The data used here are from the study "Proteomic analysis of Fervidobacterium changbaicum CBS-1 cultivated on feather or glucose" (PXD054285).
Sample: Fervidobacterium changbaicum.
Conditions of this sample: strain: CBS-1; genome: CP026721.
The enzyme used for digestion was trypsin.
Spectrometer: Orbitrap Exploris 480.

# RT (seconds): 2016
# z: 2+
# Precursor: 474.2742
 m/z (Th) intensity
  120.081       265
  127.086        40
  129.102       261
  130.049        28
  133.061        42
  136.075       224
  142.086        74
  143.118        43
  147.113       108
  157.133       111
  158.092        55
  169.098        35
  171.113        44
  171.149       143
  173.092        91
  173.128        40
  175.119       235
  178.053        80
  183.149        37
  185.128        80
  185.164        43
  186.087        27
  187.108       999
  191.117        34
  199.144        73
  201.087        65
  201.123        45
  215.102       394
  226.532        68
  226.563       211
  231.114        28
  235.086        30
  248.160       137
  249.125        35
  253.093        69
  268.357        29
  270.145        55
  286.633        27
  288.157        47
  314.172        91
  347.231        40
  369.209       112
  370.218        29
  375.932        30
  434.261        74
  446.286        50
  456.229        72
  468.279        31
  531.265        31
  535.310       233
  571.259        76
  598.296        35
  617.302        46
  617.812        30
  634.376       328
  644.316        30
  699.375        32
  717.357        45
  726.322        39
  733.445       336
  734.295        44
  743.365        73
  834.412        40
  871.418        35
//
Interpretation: DVVVTSVTK
Posterior probability: 0.99
PTMs: none; Chemical formula: C41H74N10O15; Error: +0.4 ppm; Bond coverage: 7 of 8; Taxon: Fervidobacterium changbaicum; Precursor neutral mass: 946.534 Da; Residues the ladder does not order: D1-V2
Identified fragments: y1 (147.113) | y2 (248.160) | y3 (347.231) | y4 (434.261) | y5 (535.310) | y6 (634.376) | y7 (733.445) | b2 (215.102) | b3 (314.172) | y1-H2O (129.102) | a2 (187.108) | int VV-CO (171.149) | int VT-CO (173.128) | int VV (199.144) | int VT (201.123) | int VTS-H2O (270.145) | int VTS (288.157)